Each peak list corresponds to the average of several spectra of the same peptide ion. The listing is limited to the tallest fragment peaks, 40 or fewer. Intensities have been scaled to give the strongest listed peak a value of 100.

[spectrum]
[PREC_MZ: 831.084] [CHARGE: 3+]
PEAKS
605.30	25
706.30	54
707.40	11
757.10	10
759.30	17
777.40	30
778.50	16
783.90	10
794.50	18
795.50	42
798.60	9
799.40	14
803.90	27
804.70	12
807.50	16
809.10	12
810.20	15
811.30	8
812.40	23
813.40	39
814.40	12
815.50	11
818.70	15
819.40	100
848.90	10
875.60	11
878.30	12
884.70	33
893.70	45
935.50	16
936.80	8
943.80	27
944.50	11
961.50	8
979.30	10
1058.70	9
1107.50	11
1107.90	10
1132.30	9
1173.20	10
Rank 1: DLLNGVKPQDVDFATTATPTEMK (very likely)
Mods: none; Calculated mass: 2490.2312 Da; Matched intensity: 41%; Bond coverage: 8 of 22
Fragment ions: 605.30 y5, 706.30 y6, 707.40 y6 M+1, 757.10 b14 2+, 759.30 y7-H2O, 777.40 y7, 778.50 y7 M+1, 798.60 b15-H2O 2+, 807.50 b15 2+, 878.30 y8, 884.70 b17-H2O 2+, 893.70 b17 2+, 961.50 y9-H2O, 979.30 y9, 1107.50 b21 2+, 1132.30 y21 2+, 1173.20 b22 2+

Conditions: Species sampled: Rattus norvegicus. Fragmentation mode: CID. Expect fragment mass errors of up to 0.5 m/z.